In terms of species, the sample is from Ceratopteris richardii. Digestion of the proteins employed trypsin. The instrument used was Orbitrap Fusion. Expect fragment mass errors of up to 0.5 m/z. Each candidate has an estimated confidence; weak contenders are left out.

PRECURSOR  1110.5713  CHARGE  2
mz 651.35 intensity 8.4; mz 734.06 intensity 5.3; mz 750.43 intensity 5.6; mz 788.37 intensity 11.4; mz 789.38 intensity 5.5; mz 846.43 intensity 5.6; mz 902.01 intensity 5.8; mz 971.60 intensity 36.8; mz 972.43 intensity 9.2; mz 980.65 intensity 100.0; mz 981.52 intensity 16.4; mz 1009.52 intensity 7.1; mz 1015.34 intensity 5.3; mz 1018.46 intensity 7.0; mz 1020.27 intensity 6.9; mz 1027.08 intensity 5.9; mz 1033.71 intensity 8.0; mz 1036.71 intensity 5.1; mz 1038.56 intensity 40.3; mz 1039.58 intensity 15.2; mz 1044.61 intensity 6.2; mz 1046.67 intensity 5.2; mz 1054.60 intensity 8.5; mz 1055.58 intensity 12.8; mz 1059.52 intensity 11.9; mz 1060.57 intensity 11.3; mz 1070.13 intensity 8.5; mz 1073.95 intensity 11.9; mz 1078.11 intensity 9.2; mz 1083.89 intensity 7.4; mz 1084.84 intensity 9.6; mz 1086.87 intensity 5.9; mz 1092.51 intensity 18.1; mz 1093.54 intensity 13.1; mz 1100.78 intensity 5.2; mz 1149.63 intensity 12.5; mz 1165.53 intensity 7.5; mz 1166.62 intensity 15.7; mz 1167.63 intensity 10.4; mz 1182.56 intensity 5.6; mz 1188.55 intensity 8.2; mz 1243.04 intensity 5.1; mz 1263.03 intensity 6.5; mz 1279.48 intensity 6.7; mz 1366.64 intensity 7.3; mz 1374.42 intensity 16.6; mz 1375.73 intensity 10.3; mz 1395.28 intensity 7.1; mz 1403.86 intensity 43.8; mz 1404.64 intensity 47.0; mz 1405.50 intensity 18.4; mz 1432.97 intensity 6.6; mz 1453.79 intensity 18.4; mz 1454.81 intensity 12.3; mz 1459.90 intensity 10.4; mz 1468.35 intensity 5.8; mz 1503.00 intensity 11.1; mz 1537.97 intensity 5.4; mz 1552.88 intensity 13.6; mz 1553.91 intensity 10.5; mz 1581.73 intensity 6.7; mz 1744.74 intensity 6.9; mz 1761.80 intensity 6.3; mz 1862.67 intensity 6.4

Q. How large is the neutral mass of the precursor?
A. It is 2219.128 Da, since (m/z − 1.00728) × 2 gives that value.

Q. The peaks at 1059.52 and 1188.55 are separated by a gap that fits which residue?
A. They sit 129.03 apart, and that matches glutamate (E) (residue mass 129.04).

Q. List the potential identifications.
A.
1. IFPTTGTGAWESALTNTLSPR (99%)

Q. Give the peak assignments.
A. 980.65: y19²⁺, 1404.64: a14, 971.60: y19-H2O²⁺, 1374.42: y12, 1059.52: y10, 788.37: y7, 1188.55: y11, 1744.74: y17-NH3, 1761.80: y17, 846.43: b9, 789.38: y7 isotope

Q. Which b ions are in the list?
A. b9.

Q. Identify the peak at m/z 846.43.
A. The ion b9 gives the peak at m/z 846.43; it corresponds to the first 9 residues (IFPTTGTGA), charge 1+.

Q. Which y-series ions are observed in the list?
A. y7, y10, y11, y12, y17 and y19.

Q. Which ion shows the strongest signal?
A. Assignment for m/z 980.65: y19²⁺, i.e. the last 19 residues (PTTGTGAWESALTNTLSPR), charge 2+.